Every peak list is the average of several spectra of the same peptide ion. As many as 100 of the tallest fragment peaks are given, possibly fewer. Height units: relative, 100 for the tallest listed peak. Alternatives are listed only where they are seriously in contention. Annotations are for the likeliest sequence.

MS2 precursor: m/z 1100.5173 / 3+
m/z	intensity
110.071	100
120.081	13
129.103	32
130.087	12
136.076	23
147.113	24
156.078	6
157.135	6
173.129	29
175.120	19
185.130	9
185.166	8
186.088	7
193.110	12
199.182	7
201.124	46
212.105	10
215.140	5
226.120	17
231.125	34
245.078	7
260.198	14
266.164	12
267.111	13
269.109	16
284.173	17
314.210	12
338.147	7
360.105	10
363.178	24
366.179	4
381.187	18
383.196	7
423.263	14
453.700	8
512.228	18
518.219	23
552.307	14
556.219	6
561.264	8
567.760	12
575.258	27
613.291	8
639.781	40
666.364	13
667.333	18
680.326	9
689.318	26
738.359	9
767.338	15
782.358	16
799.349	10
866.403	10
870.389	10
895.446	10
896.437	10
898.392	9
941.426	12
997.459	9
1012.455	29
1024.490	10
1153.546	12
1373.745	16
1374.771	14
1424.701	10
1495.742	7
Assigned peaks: 147.113 y1+; 260.198 y2+; 423.263 y3+; 552.307 y4+; 667.333 y5+; 782.358 y6+; 895.446 y7+; 1024.490 y8+; 1153.546 y9+; 1424.701 y12+; 1495.742 y13+; 381.187 b3+; 512.228 b4+; 613.291 b5+; 799.349 b7+; 870.389 b8+; 941.426 b9+; 1012.455 b10+; 575.258 b11++; 639.781 b12++; 689.318 b13++; 129.103 y1-H2O+; 130.087 y1-NH3+; 896.437 y16-H2O++; 226.120 b2-H2O+; 363.178 b3-H2O+; 680.326 b13-H2O++; 157.135 int(AL-CO); 185.130 int(AL); 186.088 int(GQ); 245.078 int(DE); 266.164 int(KH); 267.111 int(HE); 269.109 int(HM); 338.147 int(AHE); 360.105 int(DDE); 366.179 int(HEV); 110.071 imm. H; 136.076 imm. Y
Possible sequences:
* DKHMTADAAAHEVIEGQASALEELDDEYLK | 0.99
Chemical formula: C140H219N37O53S
Matched intensity: 64%
Cleavages seen: 21 of 29
From protein: Phosphoenolpyruvate-protein phosphotransferase (ptsI, P08839)
Order not fixed by the main ion series: D1-H3, A6-D7, I14-Q17, S19-L21

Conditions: The biological source of the sample is Escherichia coli. Peptide fragmentation: HCD.